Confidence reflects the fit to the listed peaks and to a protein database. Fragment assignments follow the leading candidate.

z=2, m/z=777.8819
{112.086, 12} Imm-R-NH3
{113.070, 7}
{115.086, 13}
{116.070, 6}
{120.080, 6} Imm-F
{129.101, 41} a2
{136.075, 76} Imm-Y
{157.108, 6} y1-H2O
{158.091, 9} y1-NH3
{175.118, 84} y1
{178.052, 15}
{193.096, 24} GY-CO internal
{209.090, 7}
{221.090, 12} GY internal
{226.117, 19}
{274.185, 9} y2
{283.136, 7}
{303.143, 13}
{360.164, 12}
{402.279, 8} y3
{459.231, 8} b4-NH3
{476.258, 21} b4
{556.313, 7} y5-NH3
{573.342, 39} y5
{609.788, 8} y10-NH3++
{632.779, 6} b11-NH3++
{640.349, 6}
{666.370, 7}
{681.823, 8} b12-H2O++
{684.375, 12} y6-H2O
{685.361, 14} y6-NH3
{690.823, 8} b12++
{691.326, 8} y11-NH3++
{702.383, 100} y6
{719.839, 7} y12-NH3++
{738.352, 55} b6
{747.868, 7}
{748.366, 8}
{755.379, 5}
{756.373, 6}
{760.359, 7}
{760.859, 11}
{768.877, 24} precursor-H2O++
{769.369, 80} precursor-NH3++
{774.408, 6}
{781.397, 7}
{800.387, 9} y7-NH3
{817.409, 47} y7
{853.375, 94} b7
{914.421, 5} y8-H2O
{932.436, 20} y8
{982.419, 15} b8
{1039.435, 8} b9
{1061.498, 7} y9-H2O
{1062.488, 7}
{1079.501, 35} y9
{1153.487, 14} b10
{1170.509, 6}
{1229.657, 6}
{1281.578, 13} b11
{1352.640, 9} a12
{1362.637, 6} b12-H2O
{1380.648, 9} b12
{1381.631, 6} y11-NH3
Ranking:
#1 VGYRFDDEGNKVR [99%]
Modified residues: none | Formula: C67H103N21O22 | Precursor error: -6.0 ppm | Share of listed intensity explained: 84% | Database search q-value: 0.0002 | Protein match: Large ribosomal subunit protein uL24 (rplX, Q9L0C9) | Protein's organism: Streptomyces coelicolor | Precursor neutral mass: 1553.749 Da | Order not shown by the fragments: V1-R4

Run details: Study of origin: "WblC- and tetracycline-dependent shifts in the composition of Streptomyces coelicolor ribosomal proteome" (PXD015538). The sample originates from Streptomyces coelicolor A3(2). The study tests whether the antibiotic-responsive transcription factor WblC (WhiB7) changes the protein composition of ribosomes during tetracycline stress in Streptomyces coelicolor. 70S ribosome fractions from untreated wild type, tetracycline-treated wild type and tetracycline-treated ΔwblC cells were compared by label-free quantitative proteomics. The sample: strain: A3(2); material: 70S ribosome fraction; genotype: wild type; treatment: untreated. The proteins underwent trypsin digestion. These are HCD spectra acquired on Q Exactive.